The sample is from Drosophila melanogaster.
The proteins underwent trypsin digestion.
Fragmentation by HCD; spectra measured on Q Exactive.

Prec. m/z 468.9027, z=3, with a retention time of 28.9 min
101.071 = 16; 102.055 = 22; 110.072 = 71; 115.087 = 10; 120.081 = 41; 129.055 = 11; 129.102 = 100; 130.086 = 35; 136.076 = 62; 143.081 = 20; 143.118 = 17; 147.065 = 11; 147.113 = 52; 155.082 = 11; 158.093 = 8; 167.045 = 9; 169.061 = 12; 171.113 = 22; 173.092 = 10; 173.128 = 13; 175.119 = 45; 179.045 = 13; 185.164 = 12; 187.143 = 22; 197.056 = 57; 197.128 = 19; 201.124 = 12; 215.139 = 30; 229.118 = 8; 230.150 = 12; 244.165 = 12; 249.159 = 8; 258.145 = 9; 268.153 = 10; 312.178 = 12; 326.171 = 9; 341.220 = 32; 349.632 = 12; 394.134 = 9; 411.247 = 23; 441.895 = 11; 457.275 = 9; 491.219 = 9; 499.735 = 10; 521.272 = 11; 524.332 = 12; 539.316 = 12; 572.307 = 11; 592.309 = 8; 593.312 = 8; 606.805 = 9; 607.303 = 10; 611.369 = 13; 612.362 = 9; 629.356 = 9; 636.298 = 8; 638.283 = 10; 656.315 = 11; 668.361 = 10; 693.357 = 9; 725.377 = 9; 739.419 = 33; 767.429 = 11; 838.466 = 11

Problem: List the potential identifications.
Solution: KFNEHIDNLM(+15.99)K (confidence 0.99)

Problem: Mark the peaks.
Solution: {"129.102": "y1-H2O", "110.072": "immonium H", "147.113": "y1", "120.081": "immonium F", "130.086": "y1-NH3", "102.055": "immonium E", "230.150": "y2-CH4SO", "656.315": "b5", "521.272": "y4", "499.735": "b8²⁺", "491.219": "b8-NH3²⁺", "457.275": "y4-CH4SO", "636.298": "y5"}